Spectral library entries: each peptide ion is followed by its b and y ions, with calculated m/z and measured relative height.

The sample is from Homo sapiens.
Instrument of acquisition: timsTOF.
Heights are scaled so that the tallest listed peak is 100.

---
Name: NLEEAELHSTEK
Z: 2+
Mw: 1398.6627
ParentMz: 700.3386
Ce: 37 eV
mz: [228.1343,377.2031,464.2351,486.2195,601.2940,714.3781,843.4207,914.4578,1043.5004,1172.5430]
h: [70,76,100,93,56,58,54,98,76,77]
ion: ["b_2+","y_3+","y_4+","b_4+","y_5+","y_6+","y_7+","y_8+","y_9+","y_10+"]

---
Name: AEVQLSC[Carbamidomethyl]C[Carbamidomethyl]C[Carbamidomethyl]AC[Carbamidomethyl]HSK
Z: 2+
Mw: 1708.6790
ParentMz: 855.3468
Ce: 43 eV
mz: [300.1554,371.2037,428.2140,541.2980,1282.4795,1410.5381]
h: [66,67,23,100,13,48]
ion: ["b_3+","y_3+","b_4+","b_5+","y_10+","y_11+"]

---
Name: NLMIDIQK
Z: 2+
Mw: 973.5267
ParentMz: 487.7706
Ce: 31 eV
mz: [275.1714,359.1747,388.2554,503.2824,616.3665,747.4069]
h: [53,46,53,38,92,100]
ion: ["y_2+","b_3+","y_3+","y_4+","y_5+","y_6+"]

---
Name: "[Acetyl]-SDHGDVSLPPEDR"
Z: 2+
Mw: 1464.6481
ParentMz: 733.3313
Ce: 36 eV
mz: [516.2413,554.1841,613.2940,653.2526,726.3781,813.4101,853.3687,912.4785,1084.5270]
h: [70,95,100,59,53,36,33,52,19]
ion: ["y_4+","b_5+","y_5+","b_6+","y_6+","y_7+","b_8+","y_8+","y_10+"]

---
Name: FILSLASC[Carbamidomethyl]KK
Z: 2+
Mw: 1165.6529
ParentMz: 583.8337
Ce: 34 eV
mz: [374.2438,435.2384,461.2758,522.2704,593.3076,706.3916,793.4236,906.5077,1019.5918]
h: [53,15,15,46,66,19,26,100,25]
ion: ["b_3+","y_3+","b_4+","y_4+","y_5+","y_6+","y_7+","y_8+","y_9+"]

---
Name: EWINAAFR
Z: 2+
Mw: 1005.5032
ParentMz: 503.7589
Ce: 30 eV
mz: [316.1292,322.1874,393.2245,464.2616,578.3045,691.3886,877.4679]
h: [47,35,77,44,100,87,50]
ion: ["b_2+","y_2+","y_3+","y_4+","y_5+","y_6+","y_7+"]

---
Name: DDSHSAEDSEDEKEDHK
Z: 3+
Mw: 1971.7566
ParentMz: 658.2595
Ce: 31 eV
mz: [284.1717,328.6718,429.1490,450.7065,455.1521,515.2278,528.2413,542.1841,558.7438,594.6998,613.2213,616.2573,656.3362,659.2211,716.2971,759.8132,785.3788,828.3426,845.3033,857.2908,900.4058,913.8328,1029.4484,1073.3654,1116.4803,1188.3923]
h: [47,68,44,77,41,68,65,100,13,45,38,20,34,61,49,36,14,45,71,36,18,64,41,45,47,7]
ion: ["y_2+","y_5++","b_8++","y_7++","b_4+","y_8++","y_4+","b_5+","y_9++","b_11++","b_6+","y_10++","y_5+","b_12++","y_12++","y_13++","y_6+","y_14++","b_15++","b_8+","y_7+","b_16++","y_8+","b_10+","y_9+","b_11+"]

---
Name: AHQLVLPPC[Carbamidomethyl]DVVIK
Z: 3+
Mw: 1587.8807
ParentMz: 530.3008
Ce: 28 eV
mz: [331.7029,337.1619,415.7257,450.2459,464.2520,549.3143,662.3984,733.3913,830.4440,927.4968]
h: [100,43,56,80,67,76,70,34,66,63]
ion: ["b_6++","b_3+","y_7++","b_4+","y_8++","b_5+","b_6+","y_6+","y_7+","y_8+"]

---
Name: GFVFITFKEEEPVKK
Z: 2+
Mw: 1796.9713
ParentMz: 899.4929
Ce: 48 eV
mz: [275.2078,304.1656,451.2340,471.3289,564.3181,600.3715,665.3657,729.4141,812.4341,858.4567,986.5517,1069.5717,1133.6201,1198.6143,1234.6677,1327.6569,1347.7518,1494.8203,1523.7781]
h: [39,100,75,95,57,32,37,45,20,62,25,31,32,30,34,21,32,5,28]
ion: ["y_2+","b_3+","b_4+","y_4+","b_5+","y_5+","b_6+","y_6+","b_7+","y_7+","y_8+","b_9+","y_9+","b_10+","y_10+","b_11+","y_11+","y_12+","b_13+"]

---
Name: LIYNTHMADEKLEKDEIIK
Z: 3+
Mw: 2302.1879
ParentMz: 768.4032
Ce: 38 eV
mz: [373.2809,502.3235,617.3505,622.8585,715.8905,742.3882,849.9402,874.4880,900.4641,901.4431,944.4658,957.4855,965.9644,1039.0172,1059.4928,1095.5592]
h: [58,28,65,79,100,44,86,56,76,24,33,62,69,62,98,55]
ion: ["y_3+","y_4+","y_5+","y_10++","y_12++","b_6+","y_14++","y_7+","y_15++","b_15++","b_8+","y_16++","b_16++","y_17++","b_9+","y_18++"]

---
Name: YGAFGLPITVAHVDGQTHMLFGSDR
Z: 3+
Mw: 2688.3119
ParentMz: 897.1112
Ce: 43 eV
mz: [434.1994,496.2191,581.2678,609.3031,694.3519,800.3702,819.4399,825.3923,935.9468,962.4512,1041.0153,1063.4989,1126.0680,1191.5575,1199.6023,1200.5939,1248.5790,1363.6060,1441.7474,1462.6743]
h: [44,68,62,38,76,48,54,15,25,48,80,23,100,32,46,9,18,36,32,52]
ion: ["y_4+","b_5+","y_5+","b_6+","y_6+","y_14++","b_8+","y_7+","y_17++","y_8+","y_19++","y_9+","y_21++","y_10+","y_22++","b_23++","y_11+","y_12+","b_14+","y_13+"]

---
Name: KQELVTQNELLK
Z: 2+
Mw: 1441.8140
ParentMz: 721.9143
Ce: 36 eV
mz: [386.2034,616.3665,744.4250,827.4622,845.4727,944.5411,1057.6252,1186.6677]
h: [23,100,78,52,68,73,90,60]
ion: ["b_3+","y_5+","y_6+","b_7+","y_7+","y_8+","y_9+","y_10+"]

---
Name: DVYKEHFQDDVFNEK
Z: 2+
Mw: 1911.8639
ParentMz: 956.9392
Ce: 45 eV
mz: [276.1554,378.1660,390.1983,537.2667,635.3035,636.3351,919.4308,994.4476,1047.4894,1141.5160,1277.5433]
h: [84,46,47,45,18,51,8,49,50,100,47]
ion: ["y_2+","b_3+","y_3+","y_4+","b_5+","y_5+","b_7+","y_8+","b_8+","y_9+","b_10+"]